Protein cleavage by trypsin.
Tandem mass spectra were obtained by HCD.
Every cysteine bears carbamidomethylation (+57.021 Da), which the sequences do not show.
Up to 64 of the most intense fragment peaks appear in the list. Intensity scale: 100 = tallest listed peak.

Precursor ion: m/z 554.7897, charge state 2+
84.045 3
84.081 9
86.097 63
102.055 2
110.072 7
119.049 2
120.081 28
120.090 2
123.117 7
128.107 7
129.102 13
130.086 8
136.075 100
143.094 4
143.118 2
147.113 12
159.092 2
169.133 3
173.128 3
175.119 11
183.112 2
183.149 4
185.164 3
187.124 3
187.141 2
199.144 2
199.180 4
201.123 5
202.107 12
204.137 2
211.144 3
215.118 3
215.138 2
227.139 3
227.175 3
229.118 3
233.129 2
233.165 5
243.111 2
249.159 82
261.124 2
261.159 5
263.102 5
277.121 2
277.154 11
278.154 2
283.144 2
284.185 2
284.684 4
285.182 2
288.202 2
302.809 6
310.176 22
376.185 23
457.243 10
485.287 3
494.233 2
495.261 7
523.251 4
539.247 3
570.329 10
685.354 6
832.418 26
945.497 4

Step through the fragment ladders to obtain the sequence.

The uncharged mass of the precursor at m/z 554.7897 (2+) is 1107.565 Da.

The y ions, taken from the C-terminus, build up from water plus a proton (19.018):
y1 147.113: +128.095 = K
y2 310.176: +163.063 = Y
y3 457.243: +147.067 = F
y4 570.329: +113.086 = L/I
y5 685.354: +115.025 = D
y6 832.418: +147.064 = F
y7 945.497: +113.079 = L/I
How far from the last y ion to MH+? 163.08 = Y

With a proton (1.007) as the starting point, the b ladder from the N-terminus reads:
b2 277.154: +276.147 = a gap (could be L/I + Y, in either order)
b4 539.247: +262.093 = a gap (could be D + F, or M + M, in either order)

The peptide matched here is YIFDLFYK; its mass is calculated as 1107.564 Da. Caveat: nothing in these steps tells L from I.

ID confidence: 99%
Peak assignments: imm K-NH3 (84.081), imm L/I (86.097), imm F (120.081), y1-H2O+ (129.102), y1-NH3+ (130.086), imm Y (136.075), y1+ (147.113), DL-CO internal (201.123), DL internal (229.118), IF-CO internal (233.165), a2+ (249.159), IF internal (261.159), FD internal (263.102), b2+ (277.154), y2+ (310.176), IFD internal (376.185), y3+ (457.243), FDLF internal (523.251), b4+ (539.247), y4+ (570.329), y5+ (685.354), y6+ (832.418), y7+ (945.497)